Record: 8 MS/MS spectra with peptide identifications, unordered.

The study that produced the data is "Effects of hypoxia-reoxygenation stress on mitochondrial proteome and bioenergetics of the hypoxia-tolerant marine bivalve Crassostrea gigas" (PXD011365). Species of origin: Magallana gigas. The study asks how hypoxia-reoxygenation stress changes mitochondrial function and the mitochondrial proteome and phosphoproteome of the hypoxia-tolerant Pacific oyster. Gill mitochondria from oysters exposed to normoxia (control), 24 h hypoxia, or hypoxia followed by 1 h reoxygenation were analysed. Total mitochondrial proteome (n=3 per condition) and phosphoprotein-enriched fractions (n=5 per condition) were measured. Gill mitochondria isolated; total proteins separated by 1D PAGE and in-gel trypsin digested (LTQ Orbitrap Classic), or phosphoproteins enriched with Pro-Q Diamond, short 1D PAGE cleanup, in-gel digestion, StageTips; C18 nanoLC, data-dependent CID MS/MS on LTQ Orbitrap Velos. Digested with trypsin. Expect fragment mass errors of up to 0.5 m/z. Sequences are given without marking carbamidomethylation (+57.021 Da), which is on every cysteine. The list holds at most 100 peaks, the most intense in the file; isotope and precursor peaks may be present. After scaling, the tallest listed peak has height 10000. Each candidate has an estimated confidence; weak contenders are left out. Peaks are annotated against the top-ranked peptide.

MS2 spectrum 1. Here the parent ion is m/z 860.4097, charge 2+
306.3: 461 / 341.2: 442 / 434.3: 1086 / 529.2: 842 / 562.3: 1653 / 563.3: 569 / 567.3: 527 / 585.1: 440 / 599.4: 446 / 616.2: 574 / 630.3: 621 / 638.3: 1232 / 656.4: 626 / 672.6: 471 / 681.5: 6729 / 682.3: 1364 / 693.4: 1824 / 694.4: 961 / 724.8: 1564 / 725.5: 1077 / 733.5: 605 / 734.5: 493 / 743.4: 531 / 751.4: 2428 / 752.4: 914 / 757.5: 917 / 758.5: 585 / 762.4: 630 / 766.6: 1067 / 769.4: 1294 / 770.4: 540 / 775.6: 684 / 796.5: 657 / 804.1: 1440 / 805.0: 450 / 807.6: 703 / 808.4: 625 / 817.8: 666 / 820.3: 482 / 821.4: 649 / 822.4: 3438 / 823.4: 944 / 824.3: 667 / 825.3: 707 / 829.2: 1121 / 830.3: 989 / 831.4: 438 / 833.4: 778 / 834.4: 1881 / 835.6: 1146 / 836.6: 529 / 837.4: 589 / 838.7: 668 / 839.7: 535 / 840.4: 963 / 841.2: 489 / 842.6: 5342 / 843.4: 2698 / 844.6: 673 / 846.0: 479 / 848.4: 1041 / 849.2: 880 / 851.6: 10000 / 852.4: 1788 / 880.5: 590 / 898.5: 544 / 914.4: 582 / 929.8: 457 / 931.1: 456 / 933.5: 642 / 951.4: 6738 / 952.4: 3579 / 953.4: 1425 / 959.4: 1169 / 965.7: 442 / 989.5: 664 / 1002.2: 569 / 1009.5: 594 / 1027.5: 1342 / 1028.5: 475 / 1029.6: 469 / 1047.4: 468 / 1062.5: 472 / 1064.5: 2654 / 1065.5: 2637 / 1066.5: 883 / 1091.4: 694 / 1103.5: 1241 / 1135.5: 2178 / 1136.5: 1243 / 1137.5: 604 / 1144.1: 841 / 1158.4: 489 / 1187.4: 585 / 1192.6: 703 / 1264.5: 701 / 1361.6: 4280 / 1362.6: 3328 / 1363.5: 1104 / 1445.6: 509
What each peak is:
434.3  y3 +QMR
562.3  y4 +Q
693.4  y5 +M
822.4  y6 +E
951.4  y7 +E
1064.5  y8 +I
1135.5  y9 +A
1264.5  y10 +E
1361.6  y11 +P
681.5  y11^2
724.8  y12^2 +S
804.1  y14^2 +GT
656.4  b7
769.4  b8 +I
898.5  b9 +E
1027.5  b10 +E
1158.4  b11 +M
1047.4  y8-NH3
341.2  b4-H2O
567.3  b6-H2O
638.3  b7-H2O
751.4  b8-H2O
880.5  b9-H2O
1009.5  b10-H2O
851.6  precursor-H2O^2
563.3  y4 iso1
694.4  y5 iso1
752.4  b8-H2O iso1
770.4  b8 iso1
823.4  y6 iso1
952.4  y7 iso1
1028.5  b10 iso1
1136.5  y9 iso1
1362.6  y11 iso1
Potential peptides: {"IGTSPEAIEEMQQMR": "very strong"}
Modified residues: none
Molecular formula: C70H118N20O26S2
Calculated mass: 1718.7968 Da
Backbone bonds with an ion: 11 of 14

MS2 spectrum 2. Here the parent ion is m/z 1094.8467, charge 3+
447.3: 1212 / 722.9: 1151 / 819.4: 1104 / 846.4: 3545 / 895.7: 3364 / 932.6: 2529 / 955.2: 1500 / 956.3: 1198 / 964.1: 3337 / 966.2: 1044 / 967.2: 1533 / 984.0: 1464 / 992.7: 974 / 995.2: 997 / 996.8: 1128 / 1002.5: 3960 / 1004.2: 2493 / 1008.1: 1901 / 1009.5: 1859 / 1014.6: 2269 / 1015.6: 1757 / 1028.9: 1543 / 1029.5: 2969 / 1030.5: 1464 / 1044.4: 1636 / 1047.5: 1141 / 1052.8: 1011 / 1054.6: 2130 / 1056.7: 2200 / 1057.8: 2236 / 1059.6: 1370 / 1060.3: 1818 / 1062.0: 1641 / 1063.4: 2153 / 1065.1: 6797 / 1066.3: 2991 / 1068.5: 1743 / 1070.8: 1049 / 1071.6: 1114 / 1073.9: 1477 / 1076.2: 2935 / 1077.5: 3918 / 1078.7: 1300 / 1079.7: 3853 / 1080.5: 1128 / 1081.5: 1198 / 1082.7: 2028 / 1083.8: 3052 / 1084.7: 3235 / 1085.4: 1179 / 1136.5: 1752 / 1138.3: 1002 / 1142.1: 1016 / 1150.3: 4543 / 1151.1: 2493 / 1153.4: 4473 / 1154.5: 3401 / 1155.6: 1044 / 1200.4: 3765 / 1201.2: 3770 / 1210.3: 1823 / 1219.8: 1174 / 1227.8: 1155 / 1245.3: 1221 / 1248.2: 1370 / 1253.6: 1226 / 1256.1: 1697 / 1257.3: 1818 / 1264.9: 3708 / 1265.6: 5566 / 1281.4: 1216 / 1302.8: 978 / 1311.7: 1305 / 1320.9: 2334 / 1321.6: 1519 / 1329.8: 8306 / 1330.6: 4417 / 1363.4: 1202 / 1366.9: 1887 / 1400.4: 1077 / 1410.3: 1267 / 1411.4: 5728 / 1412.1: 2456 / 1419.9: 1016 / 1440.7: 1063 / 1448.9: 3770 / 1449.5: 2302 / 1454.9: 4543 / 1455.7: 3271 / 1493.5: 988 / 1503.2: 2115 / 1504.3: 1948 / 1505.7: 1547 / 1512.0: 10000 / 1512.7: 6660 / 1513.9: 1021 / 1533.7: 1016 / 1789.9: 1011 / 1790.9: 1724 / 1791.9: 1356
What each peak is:
447.3  y4
846.4  y8
1009.5  y9 +Y
1153.4  y11 +GS
1281.4  y12 +Q
722.9  y13^2 +Y
1789.9  y16 +PTF
895.7  y16^2
964.1  y17^2 +H
1014.6  y18^2 +T
1065.1  y19^2 +T
1150.3  y21^2 +LG
1200.4  y22^2 +T
1264.9  y23^2 +E
1329.8  y24^2 +E
1411.4  y25^2 +Y
1454.9  y26^2 +S
1512.0  y27^2 +N
1493.5  b13
1136.5  b10-H2O or y11-NH3
Potential peptides: {"FINSYEETLGTTHPTFYQGSYSQALNDAK": "very strong"}
Modified residues: none
Molecular formula: C147H212N36O50
Calculated mass: 3281.5153 Da
Backbone bonds with an ion: 17 of 28

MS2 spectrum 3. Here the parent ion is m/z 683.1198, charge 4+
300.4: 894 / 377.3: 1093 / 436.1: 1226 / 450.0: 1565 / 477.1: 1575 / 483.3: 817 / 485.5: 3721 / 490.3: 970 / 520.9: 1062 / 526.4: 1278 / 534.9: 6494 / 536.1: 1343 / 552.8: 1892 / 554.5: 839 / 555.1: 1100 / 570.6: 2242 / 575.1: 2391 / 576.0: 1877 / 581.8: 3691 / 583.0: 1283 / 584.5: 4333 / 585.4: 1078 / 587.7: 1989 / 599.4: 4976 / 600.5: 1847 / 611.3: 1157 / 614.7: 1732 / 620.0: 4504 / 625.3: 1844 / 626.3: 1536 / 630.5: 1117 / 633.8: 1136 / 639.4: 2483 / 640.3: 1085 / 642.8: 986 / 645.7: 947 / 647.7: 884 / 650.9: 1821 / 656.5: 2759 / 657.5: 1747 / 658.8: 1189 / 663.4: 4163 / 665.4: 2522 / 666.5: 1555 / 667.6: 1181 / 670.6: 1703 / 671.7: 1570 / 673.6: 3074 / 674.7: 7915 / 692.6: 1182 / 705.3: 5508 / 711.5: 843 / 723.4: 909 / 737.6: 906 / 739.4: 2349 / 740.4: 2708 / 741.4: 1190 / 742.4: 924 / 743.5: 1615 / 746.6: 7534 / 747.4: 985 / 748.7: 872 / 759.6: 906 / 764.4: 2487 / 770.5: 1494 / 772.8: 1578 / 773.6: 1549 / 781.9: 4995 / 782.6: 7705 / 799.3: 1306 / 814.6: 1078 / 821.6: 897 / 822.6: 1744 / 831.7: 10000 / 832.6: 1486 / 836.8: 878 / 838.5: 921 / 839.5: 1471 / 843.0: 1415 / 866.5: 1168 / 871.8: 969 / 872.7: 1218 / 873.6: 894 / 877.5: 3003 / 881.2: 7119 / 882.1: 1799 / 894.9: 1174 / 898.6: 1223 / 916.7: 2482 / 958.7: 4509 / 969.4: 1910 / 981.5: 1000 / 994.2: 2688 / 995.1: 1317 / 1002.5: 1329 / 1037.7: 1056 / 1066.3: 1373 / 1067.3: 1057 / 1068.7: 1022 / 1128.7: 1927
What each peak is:
599.4  y6
656.5  y7 +G
814.6  y9 +AS
746.6  y15^2
781.9  y16^2 +A
831.7  y17^2 +V
881.2  y18^2 +V
916.7  y19^2 +A
877.5  y26^3
799.3  b7
898.6  b8 +V
450.0  b8^2
969.4  b9 +A
485.5  b9^2
1068.7  b10 +V
534.9  b10^2
584.5  b11^2 +V
620.0  b12^2 +A
958.7  b18^2
994.2  b19^2 +A
663.4  b19^3
1037.7  b20^2 +S
1066.3  b21^2 +G
600.5  y6 iso1
Potential peptides: {"VTNKEINVAVVANPSHLEASGPVAQGK": "strong"}
Modified residues: none
Molecular formula: C118H197N35O39
Calculated mass: 2728.4508 Da
Backbone bonds with an ion: 11 of 26

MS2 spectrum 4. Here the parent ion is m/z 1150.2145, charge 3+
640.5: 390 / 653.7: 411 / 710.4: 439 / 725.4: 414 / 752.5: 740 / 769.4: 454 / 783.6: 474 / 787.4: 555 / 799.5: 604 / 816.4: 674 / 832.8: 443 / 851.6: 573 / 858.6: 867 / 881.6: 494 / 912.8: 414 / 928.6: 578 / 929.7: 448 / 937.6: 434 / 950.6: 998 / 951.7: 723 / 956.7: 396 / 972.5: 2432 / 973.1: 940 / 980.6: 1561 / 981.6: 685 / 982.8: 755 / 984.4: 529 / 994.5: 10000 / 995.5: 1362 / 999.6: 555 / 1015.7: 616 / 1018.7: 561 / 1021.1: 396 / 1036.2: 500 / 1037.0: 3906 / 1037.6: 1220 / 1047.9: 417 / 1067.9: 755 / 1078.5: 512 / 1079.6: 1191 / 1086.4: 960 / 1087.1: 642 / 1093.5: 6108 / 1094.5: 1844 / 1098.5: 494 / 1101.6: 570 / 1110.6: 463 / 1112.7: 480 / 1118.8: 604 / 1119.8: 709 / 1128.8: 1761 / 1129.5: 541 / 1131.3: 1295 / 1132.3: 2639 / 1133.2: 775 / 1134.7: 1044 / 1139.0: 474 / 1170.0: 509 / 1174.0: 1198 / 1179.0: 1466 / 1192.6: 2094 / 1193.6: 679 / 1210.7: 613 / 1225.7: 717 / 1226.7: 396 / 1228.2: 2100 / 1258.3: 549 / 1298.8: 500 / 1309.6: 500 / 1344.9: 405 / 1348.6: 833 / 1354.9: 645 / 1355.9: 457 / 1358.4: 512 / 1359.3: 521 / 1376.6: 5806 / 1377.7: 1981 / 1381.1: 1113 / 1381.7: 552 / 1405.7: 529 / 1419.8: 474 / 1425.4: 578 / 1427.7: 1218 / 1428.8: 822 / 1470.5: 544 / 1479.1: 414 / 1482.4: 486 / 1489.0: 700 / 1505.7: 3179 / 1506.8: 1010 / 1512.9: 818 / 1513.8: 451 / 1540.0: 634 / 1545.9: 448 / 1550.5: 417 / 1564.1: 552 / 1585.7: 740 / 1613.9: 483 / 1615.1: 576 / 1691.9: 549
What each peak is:
640.5  y5
769.4  y6 +E
994.5  y8 +PQ
1093.5  y9 +V
1192.6  y10 +V
1419.8  y13 +AGV
972.5  y18^2
1037.0  y19^2 +E
1086.4  y20^2 +V
1225.7  y22^2 +FM
1482.4  y27^2
1505.7  b13
1079.6  b20^2
1179.0  b22^2 +VV
1228.2  b23^2 +V
858.6  b15^2 or y16-H2O^2
1348.6  y12 or a12
1376.6  b12 or y25^2
995.5  y8 iso1
1094.5  y9 iso1
1193.6  y10 iso1
1506.8  b13 iso1
Potential peptides: {"ELQDPNCAAFMVEPIQGEAGVVVPQEGYLCK": "strong"}
Modified residues: only the fixed ones
Molecular formula: C150H234N38O49S3
Calculated mass: 3447.6149 Da
Backbone bonds with an ion: 12 of 30

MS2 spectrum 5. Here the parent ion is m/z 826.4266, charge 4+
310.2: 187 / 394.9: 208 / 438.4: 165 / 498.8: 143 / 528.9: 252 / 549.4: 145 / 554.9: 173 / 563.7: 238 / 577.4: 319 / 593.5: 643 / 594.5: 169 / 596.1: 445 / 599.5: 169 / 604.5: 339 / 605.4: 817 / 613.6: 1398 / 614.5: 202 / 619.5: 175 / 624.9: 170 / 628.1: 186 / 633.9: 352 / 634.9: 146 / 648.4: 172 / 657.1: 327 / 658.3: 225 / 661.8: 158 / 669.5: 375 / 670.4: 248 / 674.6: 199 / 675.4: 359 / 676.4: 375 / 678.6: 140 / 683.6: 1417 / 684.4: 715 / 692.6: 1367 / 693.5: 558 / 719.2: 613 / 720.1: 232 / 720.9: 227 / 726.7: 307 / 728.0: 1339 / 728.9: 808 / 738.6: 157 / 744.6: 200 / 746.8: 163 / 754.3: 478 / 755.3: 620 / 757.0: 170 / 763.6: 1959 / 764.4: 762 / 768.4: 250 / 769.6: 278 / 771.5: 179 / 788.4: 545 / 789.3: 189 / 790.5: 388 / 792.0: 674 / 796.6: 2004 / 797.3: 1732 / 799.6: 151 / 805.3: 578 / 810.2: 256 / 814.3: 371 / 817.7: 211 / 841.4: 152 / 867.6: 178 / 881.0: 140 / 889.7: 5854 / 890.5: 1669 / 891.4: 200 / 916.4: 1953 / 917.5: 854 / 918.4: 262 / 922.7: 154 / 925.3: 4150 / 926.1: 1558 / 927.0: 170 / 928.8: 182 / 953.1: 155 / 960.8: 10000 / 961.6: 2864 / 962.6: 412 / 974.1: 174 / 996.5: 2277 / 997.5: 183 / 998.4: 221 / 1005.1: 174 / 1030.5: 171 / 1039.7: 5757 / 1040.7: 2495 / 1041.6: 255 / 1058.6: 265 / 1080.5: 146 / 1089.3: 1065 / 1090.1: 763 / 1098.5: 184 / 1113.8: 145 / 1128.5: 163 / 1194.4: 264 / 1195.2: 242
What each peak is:
805.3  y16^2
889.7  y18^2 +PA
925.3  y19^2 +A
960.8  y20^2 +A
1039.7  y22^2 +SA
1089.3  y23^2 +V
675.4  b6
788.4  b7 +L
916.4  b8 +Q
613.6  b11^2 +PLV
692.6  b13^2 +SA
728.0  b14^2 +A
763.6  b15^2 +A
683.6  b13-H2O^2
796.6  y16-H2O^2 or y25^3
996.5  b9-NH3 or y21^2
789.3  b7 iso1
917.5  b8 iso1
Potential peptides: {"KTDNSELQPLVSAAAPAAAAVVTQDDHGSPTIK": "very strong"}
Modified residues: none
Molecular formula: C141H232N40O51
Calculated mass: 3301.6790 Da
Backbone bonds with an ion: 9 of 32

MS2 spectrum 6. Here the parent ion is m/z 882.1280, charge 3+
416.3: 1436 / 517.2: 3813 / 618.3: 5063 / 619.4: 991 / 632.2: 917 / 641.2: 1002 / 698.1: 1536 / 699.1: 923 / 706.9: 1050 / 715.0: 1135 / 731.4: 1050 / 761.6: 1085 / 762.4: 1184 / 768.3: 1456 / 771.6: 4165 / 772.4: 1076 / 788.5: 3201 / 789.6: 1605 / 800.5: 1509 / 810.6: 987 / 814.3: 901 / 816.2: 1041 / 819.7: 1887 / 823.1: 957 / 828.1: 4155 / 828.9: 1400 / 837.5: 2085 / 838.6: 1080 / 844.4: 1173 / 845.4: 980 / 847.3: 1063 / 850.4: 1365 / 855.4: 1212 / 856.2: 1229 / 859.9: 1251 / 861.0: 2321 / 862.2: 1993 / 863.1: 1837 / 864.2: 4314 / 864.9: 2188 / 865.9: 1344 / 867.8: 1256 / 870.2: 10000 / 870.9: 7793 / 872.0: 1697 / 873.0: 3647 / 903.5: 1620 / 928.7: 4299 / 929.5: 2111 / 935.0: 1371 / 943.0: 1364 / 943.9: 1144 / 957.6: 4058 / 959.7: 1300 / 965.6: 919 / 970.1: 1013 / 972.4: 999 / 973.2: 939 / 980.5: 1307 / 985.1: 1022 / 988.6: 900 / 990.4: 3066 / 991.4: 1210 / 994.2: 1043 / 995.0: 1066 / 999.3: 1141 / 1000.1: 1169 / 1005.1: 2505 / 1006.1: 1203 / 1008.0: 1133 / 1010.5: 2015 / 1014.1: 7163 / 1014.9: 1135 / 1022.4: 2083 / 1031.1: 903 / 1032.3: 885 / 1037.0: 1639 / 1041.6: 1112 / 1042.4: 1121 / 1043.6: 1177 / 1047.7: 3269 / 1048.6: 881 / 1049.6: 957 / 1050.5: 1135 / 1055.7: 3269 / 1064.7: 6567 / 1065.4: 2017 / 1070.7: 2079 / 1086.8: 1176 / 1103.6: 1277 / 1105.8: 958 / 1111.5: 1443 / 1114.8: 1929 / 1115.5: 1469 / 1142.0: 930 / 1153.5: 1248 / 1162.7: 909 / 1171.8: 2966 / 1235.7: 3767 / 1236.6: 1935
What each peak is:
416.3  y3 +LQR
517.2  y4 +T
618.3  y5 +T
731.4  y6 +L
788.5  y7 +G
903.5  y8 +D
990.4  y9 +S
1103.6  y10 +L
1065.4  y20^2
706.9  b14^2
771.6  b15^2 +E
828.1  b16^2 +L
928.7  b18^2 +SD
957.6  b19^2 +G
1014.1  b20^2 +L
1064.7  b21^2 +T
1171.8  b23^2 +TL
1235.7  b24^2 +Q
1055.7  b21-H2O^2
619.4  y5 iso1
789.6  y7 iso1
991.4  y9 iso1
Potential peptides: {"LIACGSHSGTTTLLELSDGLTTLQR": "very strong"}
Modified residues: only the fixed ones
Molecular formula: C111H190N32O40S
Calculated mass: 2643.3538 Da
Backbone bonds with an ion: 12 of 24

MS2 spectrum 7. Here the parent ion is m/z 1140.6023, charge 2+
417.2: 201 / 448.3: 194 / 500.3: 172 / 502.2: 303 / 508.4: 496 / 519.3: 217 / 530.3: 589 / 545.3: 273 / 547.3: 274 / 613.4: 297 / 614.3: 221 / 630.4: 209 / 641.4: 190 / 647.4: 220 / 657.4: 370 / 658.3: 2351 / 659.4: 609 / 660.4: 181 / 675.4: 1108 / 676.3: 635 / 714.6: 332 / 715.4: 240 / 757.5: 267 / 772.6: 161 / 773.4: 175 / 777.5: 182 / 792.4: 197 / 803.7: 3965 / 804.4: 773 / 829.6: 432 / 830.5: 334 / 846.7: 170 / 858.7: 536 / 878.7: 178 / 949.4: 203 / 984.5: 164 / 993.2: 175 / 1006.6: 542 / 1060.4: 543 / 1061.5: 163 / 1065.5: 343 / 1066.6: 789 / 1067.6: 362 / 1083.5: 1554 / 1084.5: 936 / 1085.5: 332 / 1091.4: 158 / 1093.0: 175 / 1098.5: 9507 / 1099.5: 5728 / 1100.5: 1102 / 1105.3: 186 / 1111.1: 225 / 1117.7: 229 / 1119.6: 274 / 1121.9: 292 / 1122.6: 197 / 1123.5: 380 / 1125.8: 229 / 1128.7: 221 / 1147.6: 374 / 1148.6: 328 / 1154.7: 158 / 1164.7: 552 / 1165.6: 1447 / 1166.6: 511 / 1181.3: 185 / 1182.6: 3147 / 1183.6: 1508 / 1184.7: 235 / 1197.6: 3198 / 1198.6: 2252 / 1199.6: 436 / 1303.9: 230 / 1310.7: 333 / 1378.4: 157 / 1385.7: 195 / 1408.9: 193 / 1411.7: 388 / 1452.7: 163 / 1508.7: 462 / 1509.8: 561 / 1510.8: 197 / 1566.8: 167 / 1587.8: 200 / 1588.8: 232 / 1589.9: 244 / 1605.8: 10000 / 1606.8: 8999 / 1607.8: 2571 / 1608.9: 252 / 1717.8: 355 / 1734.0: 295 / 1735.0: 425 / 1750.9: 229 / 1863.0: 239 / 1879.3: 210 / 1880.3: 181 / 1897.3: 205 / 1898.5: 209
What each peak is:
1098.5  y10
1197.6  y11 +V
1310.7  y12 +I
1411.7  y13 +T
1508.7  y14 +P
1605.8  y15 +P
803.7  y15^2
547.3  b5
675.4  b6 +Q
1083.5  b10
1182.6  b11 +V
1750.9  b17
1587.8  y15-H2O
1588.8  y15-NH3
657.4  b6-H2O
658.3  b6-NH3
1065.5  b10-H2O
1066.6  b10-NH3
1164.7  b11-H2O
1165.6  b11-NH3
519.3  a5
659.4  b6-NH3 iso1
676.3  b6 iso1
1067.6  b10-NH3 iso1
1084.5  b10 iso1
1099.5  y10 iso1
1166.6  b11-NH3 iso1
1183.6  b11 iso1
1198.6  y11 iso1
1589.9  y15-NH3 iso1
1606.8  y15 iso1
Potential peptides: {"VGINYQPPTIVPGDDLAQVQR": "very strong"}
Modified residues: none
Molecular formula: C101H162N28O32
Calculated mass: 2279.1910 Da
Backbone bonds with an ion: 8 of 20

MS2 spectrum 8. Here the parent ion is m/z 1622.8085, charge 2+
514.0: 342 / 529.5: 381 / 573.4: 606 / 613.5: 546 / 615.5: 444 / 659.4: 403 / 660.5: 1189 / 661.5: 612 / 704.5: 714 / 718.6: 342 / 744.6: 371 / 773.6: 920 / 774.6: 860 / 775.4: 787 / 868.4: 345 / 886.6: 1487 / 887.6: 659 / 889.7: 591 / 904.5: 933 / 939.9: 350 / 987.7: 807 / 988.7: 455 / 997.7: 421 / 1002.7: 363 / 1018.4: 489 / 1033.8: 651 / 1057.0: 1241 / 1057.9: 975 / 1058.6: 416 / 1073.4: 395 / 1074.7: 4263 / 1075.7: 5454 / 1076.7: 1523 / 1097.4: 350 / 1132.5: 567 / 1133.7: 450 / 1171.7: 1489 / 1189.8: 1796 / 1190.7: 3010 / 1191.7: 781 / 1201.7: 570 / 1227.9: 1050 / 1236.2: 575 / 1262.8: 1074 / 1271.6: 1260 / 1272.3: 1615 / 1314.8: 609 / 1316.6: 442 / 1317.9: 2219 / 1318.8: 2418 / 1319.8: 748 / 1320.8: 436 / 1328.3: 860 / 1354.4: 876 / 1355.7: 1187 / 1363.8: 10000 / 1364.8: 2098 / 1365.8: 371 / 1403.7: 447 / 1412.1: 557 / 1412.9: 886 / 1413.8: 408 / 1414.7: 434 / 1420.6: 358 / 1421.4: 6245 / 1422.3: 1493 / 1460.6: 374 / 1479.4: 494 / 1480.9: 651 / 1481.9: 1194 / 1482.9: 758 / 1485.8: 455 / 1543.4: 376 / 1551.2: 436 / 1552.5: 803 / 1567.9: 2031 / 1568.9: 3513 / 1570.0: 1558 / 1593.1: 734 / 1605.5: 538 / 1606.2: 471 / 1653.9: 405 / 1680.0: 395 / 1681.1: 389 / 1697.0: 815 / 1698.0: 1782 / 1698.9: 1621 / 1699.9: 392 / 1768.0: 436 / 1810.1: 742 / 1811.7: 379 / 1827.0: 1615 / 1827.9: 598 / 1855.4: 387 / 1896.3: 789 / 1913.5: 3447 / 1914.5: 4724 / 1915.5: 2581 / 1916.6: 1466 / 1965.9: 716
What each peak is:
529.5  y4
660.5  y5 +M
773.6  y6 +I
886.6  y7 +L
987.7  y8 +T
1074.7  y9 +S
1189.8  y10 +D
1317.9  y11 +K
1480.9  y12 +Y
1567.9  y13 +S
1697.0  y14 +E
1057.0  y18^2
704.5  b7
775.4  b8 +A
904.5  b9 +E
1132.5  b11 +LD
1680.0  y14-NH3
1318.8  y23-H2O^2
1354.4  y24-H2O^2
573.4  b6-H2O
1201.7  b12-H2O
1314.8  b13-H2O
661.5  y5 iso1
887.6  y7 iso1
988.7  y8 iso1
1681.1  y14-NH3 iso1
Potential peptides: {"AAFDDAIAELDSLSEESYKDSTLIMQLLR": "strong"}
Modified residues: none
Molecular formula: C141H226N34O51S
Calculated mass: 3243.5857 Da
Backbone bonds with an ion: 15 of 28